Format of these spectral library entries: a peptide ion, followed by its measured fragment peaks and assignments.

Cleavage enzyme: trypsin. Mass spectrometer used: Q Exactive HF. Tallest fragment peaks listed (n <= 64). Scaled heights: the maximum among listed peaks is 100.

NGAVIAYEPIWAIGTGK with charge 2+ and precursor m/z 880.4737
<peaks>
129.103 / 7.80 y1-H2O,
130.087 / 2.09 y1-NH3,
136.076 / 10.36 Y immonium,
144.077 / 5.16 a2,
147.113 / 4.80 y1,
155.046 / 1.90 b2-NH3,
159.092 / 5.16 W immonium,
171.114 / 1.90 int AV,
172.072 / 34.42 b2,
183.150 / 6.02 int PI-CO,
184.072 / 5.38,
185.165 / 4.00 int VI-CO,
200.140 / 2.04,
204.134 / 6.93 y2,
211.144 / 5.48 int PI,
213.161 / 2.13 int VI,
215.115 / 17.07 a3,
225.100 / 4.26 b3-H2O,
226.082 / 13.76 b3-NH3,
228.135 / 6.74 int GAV,
235.107 / 2.13 int AY,
243.109 / 100.00 b3,
269.124 / 4.82,
284.198 / 1.99 int AVI,
293.113 / 4.11 int YE,
297.120 / 6.56,
297.156 / 3.28,
311.171 / 4.58,
314.145 / 1.88,
314.183 / 5.13 a4,
325.151 / 7.11 b4-NH3,
339.166 / 1.87,
342.177 / 36.62 b4,
344.194 / 5.42 y4-H2O,
362.204 / 18.40 y4,
364.149 / 3.15 int AYE,
368.191 / 2.25,
396.187 / 8.37,
397.223 / 7.21 int PIW,
413.212 / 4.20,
438.237 / 4.24 b5-NH3,
455.259 / 4.11 b5,
468.261 / 19.82 int PIWA,
475.289 / 17.02 y5,
509.272 / 3.65 b6-NH3,
546.327 / 16.63 y6,
579.294 / 2.25,
581.343 / 8.25 int PIWAI,
732.407 / 19.19 y7,
760.370 / 6.13,
831.404 / 7.13,
873.444 / 3.52,
924.523 / 1.99 y9-H2O,
942.541 / 37.26 y9,
944.499 / 6.97,
945.489 / 2.26,
1053.577 / 4.57 y10-H2O,
1071.586 / 11.56 y10,
1072.574 / 5.63,
1234.642 / 17.57 y11,
1305.684 / 20.79 y12,
1418.773 / 15.91 y13,
1517.816 / 4.82,
1699.228 / 2.50
</peaks>
Assignment confidence: 99%

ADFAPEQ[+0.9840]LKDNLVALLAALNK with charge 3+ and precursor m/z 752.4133
<peaks>
155.070 / 22.66,
157.134 / 6.45 int AL-CO,
159.077 / 6.60 a2,
175.097 / 19.48,
177.112 / 87.35,
185.128 / 18.48 int AL,
187.072 / 18.75 b2,
195.123 / 16.67,
205.107 / 17.09,
221.139 / 19.30,
226.119 / 7.62,
227.103 / 24.41 int PE,
235.108 / 14.32 int DF-CO,
239.148 / 24.28,
243.124 / 14.14,
244.129 / 14.18 y2-NH3,
256.166 / 15.52 int LAA,
261.156 / 39.99 y2,
263.103 / 7.90 int DF,
283.176 / 32.67,
287.150 / 14.49,
298.210 / 12.49 int ALL,
306.145 / 6.45 a3,
327.203 / 27.32 int NLV,
331.174 / 13.83,
334.139 / 100.00 b3,
356.147 / 40.45 int PEQ[+0.9840],
369.249 / 13.62 int ALLA,
371.228 / 15.20 int Q[+0.9840]LK,
374.240 / 22.92 y3,
377.184 / 7.20 a4,
405.178 / 15.30 b4,
415.251 / 7.32,
419.227 / 7.81,
440.288 / 14.31,
445.276 / 25.88 y4,
456.245 / 7.82,
468.249 / 6.65,
469.230 / 22.77 int PEQ[+0.9840]L,
470.239 / 7.61,
505.779 / 6.34,
516.316 / 48.78 y5,
597.329 / 6.80,
629.400 / 44.04 y6,
630.391 / 7.34,
683.396 / 6.29 y13-NH3^2,
742.480 / 27.78 y7,
813.519 / 71.04 y8,
826.395 / 14.25,
911.478 / 6.02,
912.585 / 20.35 y9,
926.032 / 39.97 y17^2,
939.476 / 26.81,
962.048 / 7.73,
1010.526 / 7.64,
1038.539 / 15.09,
1109.588 / 20.04,
1139.704 / 6.04 y11,
1230.563 / 8.31 b11,
1254.734 / 19.17 y12,
1255.716 / 6.34,
1343.637 / 7.50 b12,
1382.845 / 13.60 y13,
1477.798 / 6.35
</peaks>
Assignment confidence: 85%
Next best: ADFAPEQLKDN[+0.9840]LVALLAALNK (prob. 5%)